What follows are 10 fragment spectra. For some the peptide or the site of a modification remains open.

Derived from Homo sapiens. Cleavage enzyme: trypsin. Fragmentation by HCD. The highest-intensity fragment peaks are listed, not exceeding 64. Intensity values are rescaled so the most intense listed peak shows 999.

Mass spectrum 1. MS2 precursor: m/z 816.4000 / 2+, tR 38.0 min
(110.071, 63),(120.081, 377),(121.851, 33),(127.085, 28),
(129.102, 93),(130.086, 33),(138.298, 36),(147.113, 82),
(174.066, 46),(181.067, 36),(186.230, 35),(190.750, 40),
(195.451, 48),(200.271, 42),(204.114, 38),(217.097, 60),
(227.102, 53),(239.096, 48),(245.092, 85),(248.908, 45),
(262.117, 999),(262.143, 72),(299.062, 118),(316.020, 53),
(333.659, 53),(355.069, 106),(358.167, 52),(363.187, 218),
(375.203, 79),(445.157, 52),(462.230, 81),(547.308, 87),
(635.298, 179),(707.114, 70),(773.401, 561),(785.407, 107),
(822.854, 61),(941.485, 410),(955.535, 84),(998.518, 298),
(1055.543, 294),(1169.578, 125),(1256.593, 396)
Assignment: FNISNGGPAPEAITDK as its M+1 isotope
Est. probability: 90%
PTMs: none
Calculated mass: 1629.7999 Da
What each peak is: b2+ (262.117), y7+ (773.401), y9+ (941.485), y13+ (1256.593), imm. F (120.081), y10+ (998.518), y11+ (1055.543), y3+ (363.187), y12+ (1169.578), y1-H2O+ (129.102), y5+ (547.308), b2-NH3+ (245.092), y1+ (147.113), b4+ (462.230), b3+ (375.203), y2+ (262.143), int. PE (227.102), y1-NH3+ (130.086)

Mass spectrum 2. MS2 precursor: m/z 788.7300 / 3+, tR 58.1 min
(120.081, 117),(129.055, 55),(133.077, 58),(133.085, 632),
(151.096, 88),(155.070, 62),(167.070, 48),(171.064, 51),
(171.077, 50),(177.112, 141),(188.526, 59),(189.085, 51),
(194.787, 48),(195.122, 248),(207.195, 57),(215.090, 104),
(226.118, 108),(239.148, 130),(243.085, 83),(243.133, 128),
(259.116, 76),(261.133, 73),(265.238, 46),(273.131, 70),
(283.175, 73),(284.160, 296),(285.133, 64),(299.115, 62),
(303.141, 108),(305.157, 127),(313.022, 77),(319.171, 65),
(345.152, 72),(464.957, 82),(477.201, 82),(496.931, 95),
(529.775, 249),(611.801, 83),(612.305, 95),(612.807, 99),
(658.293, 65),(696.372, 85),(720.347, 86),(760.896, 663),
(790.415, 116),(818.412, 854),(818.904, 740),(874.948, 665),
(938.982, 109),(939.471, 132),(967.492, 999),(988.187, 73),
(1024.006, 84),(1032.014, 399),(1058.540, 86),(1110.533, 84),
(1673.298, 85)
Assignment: STLEGQLN[Deamidated]ESMFLLSSRPTPR
Est. probability: 90%
PTMs: deamidation on N8
Calculated mass: 2363.1791 Da
Mass error: -4.6 ppm
What each peak is: y17++ (967.492), y14++ (818.412), y15++ (874.948), y13++ (760.896), y18++ (1032.014), b3-H2O+ (284.160), int. LE (243.133), imm. F (120.081), y16++ (938.982), y12++ (696.372), b2+ (189.085), b2-H2O+ (171.077)

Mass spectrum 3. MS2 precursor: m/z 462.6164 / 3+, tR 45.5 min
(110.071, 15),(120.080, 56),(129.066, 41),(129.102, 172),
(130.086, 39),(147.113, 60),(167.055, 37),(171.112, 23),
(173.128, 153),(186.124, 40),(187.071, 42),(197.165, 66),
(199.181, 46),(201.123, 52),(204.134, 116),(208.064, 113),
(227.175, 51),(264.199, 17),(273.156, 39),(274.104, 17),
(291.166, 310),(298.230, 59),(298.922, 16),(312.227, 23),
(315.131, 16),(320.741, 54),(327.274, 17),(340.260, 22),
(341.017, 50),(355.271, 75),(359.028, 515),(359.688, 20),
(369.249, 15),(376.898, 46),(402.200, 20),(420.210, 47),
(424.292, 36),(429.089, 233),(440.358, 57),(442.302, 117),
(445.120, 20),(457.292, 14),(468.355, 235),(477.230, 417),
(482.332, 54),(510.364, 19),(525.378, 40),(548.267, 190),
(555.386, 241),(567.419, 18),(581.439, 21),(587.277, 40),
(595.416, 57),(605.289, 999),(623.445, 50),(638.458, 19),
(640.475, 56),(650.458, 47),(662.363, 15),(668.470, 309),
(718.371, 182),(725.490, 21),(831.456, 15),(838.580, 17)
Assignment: TVKLLLLGAGESGK
Est. probability: 99%
PTMs: none
Calculated mass: 1384.8290 Da
Mass error: -1.1 ppm
What each peak is: y7+ (605.289), y5+ (477.230), y3+ (291.166), b6+ (668.470), b5+ (555.386), int. KLLL (468.355), y6+ (548.267), y8+ (718.371), y1-H2O+ (129.102), a2+ (173.128), b4+ (442.302), y2+ (204.134), int. KLL (355.271), y1+ (147.113), a6+ (640.475), b2+ (201.123), int. LL (227.175), y4+ (420.210), b6-H2O+ (650.458), int. LL-CO (199.181), int. GE (187.071), int. GA (129.066), y7-H2O+ (587.277), y2-H2O+ (186.124), y1-NH3+ (130.086), y3-H2O+ (273.156), b4-H2O+ (424.292), int. LG (171.112), int. LLL (340.260), y8++ (359.688), y4-H2O+ (402.200), int. GES (274.104), b8+ (838.580), int. GAGE (315.131), y9+ (831.456)

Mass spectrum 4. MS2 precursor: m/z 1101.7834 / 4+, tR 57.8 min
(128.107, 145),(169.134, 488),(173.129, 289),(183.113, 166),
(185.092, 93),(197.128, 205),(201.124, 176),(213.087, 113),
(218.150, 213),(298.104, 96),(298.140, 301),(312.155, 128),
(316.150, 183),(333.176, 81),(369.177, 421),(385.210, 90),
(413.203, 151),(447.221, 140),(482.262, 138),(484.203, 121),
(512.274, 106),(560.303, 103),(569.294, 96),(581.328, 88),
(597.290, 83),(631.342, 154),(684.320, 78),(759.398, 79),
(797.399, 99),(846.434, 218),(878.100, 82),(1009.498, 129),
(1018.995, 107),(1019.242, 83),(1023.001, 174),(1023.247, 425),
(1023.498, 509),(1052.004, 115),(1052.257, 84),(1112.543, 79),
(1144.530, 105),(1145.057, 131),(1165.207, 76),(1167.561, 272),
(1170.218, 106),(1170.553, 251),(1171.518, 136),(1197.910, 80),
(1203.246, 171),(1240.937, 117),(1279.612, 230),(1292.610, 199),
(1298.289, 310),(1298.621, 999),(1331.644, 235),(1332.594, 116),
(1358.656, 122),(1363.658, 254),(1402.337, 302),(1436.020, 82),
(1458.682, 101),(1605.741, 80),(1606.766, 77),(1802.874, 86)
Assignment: VTDPVGDIVSFMHSFEEKYGRAHPVFYQGTYSQALNDAK
Est. probability: 99%
PTMs: none
Calculated mass: 4403.0957 Da
Mass error: +2.0 ppm
What each peak is: y34+++ isotope (1298.621), y36++++ 2nd isotope (1023.498), y36++++ isotope (1023.247), int. DPVG (369.177), y34+++ (1298.289), b3-H2O+ (298.140), a2+ (173.129), y11+ (1167.561), y36+++ (1363.658), y30+++ isotope (1170.553), y8+ (846.434), y2+ (218.150), b3+ (316.150), b2+ (201.124), y36++++ (1023.001), y31+++ (1203.246), b2-H2O+ (183.113), y6+ (631.342), b4+ (413.203), y4+ (447.221), int. PVGDI (482.262), y9+ (1009.498), int. DPV (312.155), y32+++ (1240.937), b5+ (512.274), y30+++ (1170.218), y5+ (560.303), y13+ (1458.682), b8+ (797.399), b6+ (569.294), a4+ (385.210), int. PVGDIV (581.328), y3+ (333.176), y14+ (1605.741), y7+ (759.398), b7+ (684.320)

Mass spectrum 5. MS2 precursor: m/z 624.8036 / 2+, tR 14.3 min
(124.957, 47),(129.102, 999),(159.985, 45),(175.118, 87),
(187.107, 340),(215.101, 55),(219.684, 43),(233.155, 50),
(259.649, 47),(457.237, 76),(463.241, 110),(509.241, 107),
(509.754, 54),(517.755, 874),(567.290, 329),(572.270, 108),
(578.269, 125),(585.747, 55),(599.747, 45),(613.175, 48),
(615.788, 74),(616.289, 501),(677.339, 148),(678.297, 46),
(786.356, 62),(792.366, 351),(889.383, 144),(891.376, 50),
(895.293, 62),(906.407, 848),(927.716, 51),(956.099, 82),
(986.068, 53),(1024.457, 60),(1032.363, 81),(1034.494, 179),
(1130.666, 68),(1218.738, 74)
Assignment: DVKNDVN[Deamidated]C[Carbamidomethyl]KR
Est. probability: 99%
PTMs: deamidation on N7 and carbamidomethylation on C8
Calculated mass: 1247.5928 Da
Mass error: -0.2 ppm
What each peak is: y8++ (517.755), y7+ (906.407), p-NH3++ (616.289), y6+ (792.366), a2+ (187.107), y9++ (567.290), y8+ (1034.494), y5+ (677.339), y7-NH3+ (889.383), y4+ (578.269), y3+ (463.241), b5+ (572.270), y8-NH3++ (509.241), y1+ (175.118), b4+ (457.237), p-H2O++ (615.788), b7+ (786.356), b2+ (215.101)

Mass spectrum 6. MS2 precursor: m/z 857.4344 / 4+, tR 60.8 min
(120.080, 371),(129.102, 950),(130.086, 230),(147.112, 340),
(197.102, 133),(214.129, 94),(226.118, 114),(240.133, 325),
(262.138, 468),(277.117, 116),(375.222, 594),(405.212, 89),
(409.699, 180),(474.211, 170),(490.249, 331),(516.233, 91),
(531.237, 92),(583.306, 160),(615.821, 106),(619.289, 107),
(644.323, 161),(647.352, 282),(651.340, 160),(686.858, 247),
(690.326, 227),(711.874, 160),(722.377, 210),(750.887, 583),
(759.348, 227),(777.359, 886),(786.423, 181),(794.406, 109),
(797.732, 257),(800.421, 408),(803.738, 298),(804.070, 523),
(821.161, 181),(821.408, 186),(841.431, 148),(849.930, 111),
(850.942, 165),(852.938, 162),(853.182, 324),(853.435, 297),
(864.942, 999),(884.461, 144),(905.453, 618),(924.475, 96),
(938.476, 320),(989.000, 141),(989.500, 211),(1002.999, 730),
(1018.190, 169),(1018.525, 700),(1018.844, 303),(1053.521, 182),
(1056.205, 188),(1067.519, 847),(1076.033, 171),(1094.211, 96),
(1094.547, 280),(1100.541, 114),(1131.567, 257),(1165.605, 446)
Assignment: GRMESTRWLLAAAGVEFEEKFIKSAEDLDK
Est. probability: 99%
PTMs: none
Calculated mass: 3425.7289 Da
Mass error: -6.0 ppm
What each peak is: b16++ (864.942), y1-H2O+ (129.102), y7+ (777.359), b19++ (1067.519), b18++ (1002.999), y8+ (905.453), y3+ (375.222), b14++ (750.887), b21+++ isotope (804.070), y2+ (262.138), y10+ (1165.605), b15++ (800.421), imm. F (120.080), y1+ (147.112), y4+ (490.249), p-NH3++++ (853.182), b17++ (938.476), b21+++ (803.738), p-NH3++++ isotope (853.435), y11++ (647.352), b29+++ isotope (1094.547), b20++ (1131.567), b12++ (686.858), y1-NH3+ (130.086), y6+ (690.326), y7-H2O+ (759.348), b13++ (722.377), b7++ (409.699), b4+ (474.211), p-H2O++++ (852.938), y10++ (583.306), b11++ (651.340), y12++ (711.874), b22+++ (841.431), b2-NH3+ (197.102), int. EF (277.117), y14++ (849.930), y5+ (619.289), b10++ (615.821), b29+++ (1094.211), b2+ (214.129), int. EKF (405.212)

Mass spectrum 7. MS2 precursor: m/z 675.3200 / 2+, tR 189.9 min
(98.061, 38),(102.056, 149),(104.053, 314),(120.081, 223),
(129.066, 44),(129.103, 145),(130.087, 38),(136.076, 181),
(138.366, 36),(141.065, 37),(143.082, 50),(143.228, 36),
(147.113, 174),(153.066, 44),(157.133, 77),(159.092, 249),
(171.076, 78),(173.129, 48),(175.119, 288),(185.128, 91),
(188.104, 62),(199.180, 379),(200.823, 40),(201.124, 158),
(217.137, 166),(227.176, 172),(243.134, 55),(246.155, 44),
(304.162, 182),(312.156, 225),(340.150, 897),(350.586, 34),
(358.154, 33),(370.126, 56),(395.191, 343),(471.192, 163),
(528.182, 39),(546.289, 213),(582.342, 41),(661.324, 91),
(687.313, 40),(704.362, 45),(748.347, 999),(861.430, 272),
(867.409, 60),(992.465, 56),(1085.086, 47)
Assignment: Q[Deamidated]EVMISDLEER
Est. probability: 65%
Other possibilities: QEVMISDLEER as its M+1 isotope, 25%
What each peak is (best match): y6+ (748.347), b3-H2O+ (340.150), imm. M (104.053), y1+ (175.119), y7+ (861.430), y4+ (546.289), y2+ (304.162), b4-H2O+ (471.192), int. IS (201.124), a1+ (102.056), y5+ (661.324), y8+ (992.465), int. LE (243.134), int. IS-CO (173.129)

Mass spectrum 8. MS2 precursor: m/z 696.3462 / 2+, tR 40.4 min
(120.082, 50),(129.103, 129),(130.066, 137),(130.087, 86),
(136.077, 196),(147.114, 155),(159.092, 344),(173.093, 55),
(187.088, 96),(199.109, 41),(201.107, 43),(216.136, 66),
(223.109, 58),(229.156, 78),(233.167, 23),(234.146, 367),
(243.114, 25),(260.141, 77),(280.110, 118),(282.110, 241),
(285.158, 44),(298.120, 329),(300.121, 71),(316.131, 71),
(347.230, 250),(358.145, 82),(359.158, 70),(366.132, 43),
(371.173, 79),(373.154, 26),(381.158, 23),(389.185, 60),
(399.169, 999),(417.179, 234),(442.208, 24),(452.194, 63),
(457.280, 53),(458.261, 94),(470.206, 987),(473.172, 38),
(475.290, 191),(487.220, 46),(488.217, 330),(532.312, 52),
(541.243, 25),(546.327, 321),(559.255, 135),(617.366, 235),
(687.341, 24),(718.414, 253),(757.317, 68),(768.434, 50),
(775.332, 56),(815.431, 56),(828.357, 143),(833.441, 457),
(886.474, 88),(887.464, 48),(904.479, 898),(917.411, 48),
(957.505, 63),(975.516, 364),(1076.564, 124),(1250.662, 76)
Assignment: [Acetyl]-SWTAADTAAQISK
Est. probability: 99%
PTMs: acetylation on the N-terminus
Calculated mass: 1390.6729 Da
Mass error: +3.6 ppm
What each peak is: b3-H2O+ (399.169), b4-H2O+ (470.206), y9+ (904.479), y8+ (833.441), y2+ (234.146), y10+ (975.516), imm. W (159.092), b4+ (488.217), b2-H2O+ (298.120), y5+ (546.327), y7+ (718.414), y3+ (347.230), y6+ (617.366), b3+ (417.179), y4+ (475.290), y1+ (147.114), b8-H2O+ (828.357), b5+ (559.255), y1-H2O+ (129.103), y11+ (1076.564), y4-NH3+ (458.261), y9-H2O+ (886.474), y1-NH3+ (130.087), b2+ (316.131), int. TAAD (359.158), b7-H2O+ (757.317), y2-H2O+ (216.136), y10-H2O+ (957.505), a3+ (389.185), b7+ (775.332), y8-H2O+ (815.431), int. TA (173.093), y4-H2O+ (457.280), b9+ (917.411), b5-H2O+ (541.243), p-H2O++ (687.341)

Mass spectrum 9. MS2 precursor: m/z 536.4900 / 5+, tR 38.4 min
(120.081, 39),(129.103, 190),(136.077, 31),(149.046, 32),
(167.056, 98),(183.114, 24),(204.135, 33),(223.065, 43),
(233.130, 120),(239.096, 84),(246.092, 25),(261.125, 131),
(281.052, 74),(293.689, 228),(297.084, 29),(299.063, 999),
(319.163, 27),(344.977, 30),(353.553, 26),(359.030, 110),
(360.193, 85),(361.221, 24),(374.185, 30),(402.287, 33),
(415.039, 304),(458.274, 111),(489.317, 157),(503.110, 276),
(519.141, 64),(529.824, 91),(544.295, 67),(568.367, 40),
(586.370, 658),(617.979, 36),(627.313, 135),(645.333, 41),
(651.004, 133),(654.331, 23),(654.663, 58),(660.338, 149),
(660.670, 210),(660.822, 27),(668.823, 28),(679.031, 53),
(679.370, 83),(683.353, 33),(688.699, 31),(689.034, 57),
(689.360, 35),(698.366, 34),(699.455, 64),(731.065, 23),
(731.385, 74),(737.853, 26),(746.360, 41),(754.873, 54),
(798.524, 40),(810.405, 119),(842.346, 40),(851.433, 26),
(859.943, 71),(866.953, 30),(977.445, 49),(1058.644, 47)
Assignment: KMNLGVGAYRDDN[Deamidated]GKPYVLPSVRK
Est. probability: 65%
Other possibilities: KMNLGVGAYRDDNGKPYVLPSVRK as its M+1 isotope, 30%
What each peak is (best match): y5+ (586.370), y5++ (293.689), b18+++ (660.670), y1-H2O+ (129.103), y4+ (489.317), y9++ (529.824), int. PYV (360.193), y18+++ (679.370), y20+++ (731.385), b5+ (544.295), y6+ (699.455), y9+ (1058.644), y5-H2O+ (568.367), y7+ (798.524), b19+++ (698.366), y3+ (402.287), b7-NH3+ (683.353), imm. Y (136.077), b3+ (374.185), b12++ (660.822), y9+++ (353.553), b14-H2O++ (737.853)

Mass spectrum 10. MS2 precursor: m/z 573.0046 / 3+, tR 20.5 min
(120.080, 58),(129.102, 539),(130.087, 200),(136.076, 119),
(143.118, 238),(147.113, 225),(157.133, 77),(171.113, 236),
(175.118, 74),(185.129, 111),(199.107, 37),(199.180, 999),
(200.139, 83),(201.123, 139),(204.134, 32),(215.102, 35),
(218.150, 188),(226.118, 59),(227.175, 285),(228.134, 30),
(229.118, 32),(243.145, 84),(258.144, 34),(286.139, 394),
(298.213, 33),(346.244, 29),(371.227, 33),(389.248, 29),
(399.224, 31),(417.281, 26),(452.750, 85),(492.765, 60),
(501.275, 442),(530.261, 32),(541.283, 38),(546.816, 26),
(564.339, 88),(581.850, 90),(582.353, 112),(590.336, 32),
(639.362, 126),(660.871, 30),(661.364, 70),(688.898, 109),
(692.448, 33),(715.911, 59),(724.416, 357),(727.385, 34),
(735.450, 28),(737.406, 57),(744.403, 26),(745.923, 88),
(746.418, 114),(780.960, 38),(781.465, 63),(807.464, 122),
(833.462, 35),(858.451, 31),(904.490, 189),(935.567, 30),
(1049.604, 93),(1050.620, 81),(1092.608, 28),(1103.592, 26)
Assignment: [Carbamyl]-IIAVDINKDKFAKAK
Est. probability: 99%
PTMs: carbamylation on the N-terminus
Calculated mass: 1715.9934 Da
Mass error: -0.8 ppm
What each peak is: a1+ (129.102), int. AVD (286.139), y13++ (724.416), y1+ (147.113), y1-NH3+ (130.087), y2+ (218.150), y2-NH3+ (201.123), y11++ (639.362), y7+ (807.464), y10++ isotope (582.353), y12++ (688.898), y9+ (1049.604), y10++ (581.850), y2-H2O+ (200.139), y14++ isotope (781.465), imm. F (120.080), y14++ (780.960), y6+ (692.448), int. IAVD (399.224), y8+ (935.567), y3+ (346.244), y4+ (417.281)